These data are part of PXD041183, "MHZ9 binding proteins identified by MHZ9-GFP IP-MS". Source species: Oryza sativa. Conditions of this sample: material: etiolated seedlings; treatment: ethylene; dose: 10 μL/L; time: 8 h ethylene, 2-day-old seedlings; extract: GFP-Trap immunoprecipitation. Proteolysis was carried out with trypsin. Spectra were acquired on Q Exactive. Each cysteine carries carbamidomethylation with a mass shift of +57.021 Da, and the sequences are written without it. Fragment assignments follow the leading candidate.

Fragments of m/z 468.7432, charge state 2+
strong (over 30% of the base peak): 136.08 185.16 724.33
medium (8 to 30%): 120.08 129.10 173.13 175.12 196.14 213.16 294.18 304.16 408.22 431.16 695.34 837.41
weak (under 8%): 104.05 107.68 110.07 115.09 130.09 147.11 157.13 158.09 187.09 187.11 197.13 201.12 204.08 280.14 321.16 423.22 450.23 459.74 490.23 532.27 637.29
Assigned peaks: 147.11 y1, 294.18 y2, 408.22 y3, 637.29 y5, 724.33 y6, 837.41 y7, 213.16 b2, 129.10 y1-H2O, 130.09 y1-NH3, 185.16 a2, 459.74 p-H2O 2+, 173.13 int LS-CO, 201.12 int LS, 120.08 immonium F
Best match: VLSNDNFK
Match probability: 99%
Other possibilities: -
Mods: none; Explained intensity: 64%; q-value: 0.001; Precursor neutral mass: 935.472 Da